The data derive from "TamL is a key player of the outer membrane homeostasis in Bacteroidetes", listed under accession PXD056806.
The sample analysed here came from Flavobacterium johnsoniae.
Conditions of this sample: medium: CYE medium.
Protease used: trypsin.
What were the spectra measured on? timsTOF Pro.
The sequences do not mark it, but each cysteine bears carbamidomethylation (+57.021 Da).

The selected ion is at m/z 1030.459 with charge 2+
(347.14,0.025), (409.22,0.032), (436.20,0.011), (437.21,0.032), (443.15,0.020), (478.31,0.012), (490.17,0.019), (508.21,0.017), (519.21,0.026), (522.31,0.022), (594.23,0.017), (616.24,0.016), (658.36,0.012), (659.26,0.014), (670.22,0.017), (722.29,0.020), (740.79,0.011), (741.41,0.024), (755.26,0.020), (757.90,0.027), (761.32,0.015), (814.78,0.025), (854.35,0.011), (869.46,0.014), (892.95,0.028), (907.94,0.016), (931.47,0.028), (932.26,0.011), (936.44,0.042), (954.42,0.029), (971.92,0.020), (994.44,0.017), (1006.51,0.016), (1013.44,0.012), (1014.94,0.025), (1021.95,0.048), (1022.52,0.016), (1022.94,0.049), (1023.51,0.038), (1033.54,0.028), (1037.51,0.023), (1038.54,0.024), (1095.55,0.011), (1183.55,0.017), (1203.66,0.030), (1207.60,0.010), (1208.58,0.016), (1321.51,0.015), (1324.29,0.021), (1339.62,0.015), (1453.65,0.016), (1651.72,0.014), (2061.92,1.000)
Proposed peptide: GMGNFTNMGGSHEFAIAYR 90%
Mods: none | Bonds covered: 8 of 18 | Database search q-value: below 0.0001 | Species: Flavobacterium johnsoniae
Peaks accounted for: 1021.95 = parent-NH3++ | 936.44 = y17++ | 409.22 = y3+ | 522.31 = y4+ | 722.29 = b7+ | 490.17 = b5-NH3+ | 907.94 = y16++ | 1006.51 = y8+ | 1651.72 = b16+ | 869.46 = y7+ | 1207.60 = y11+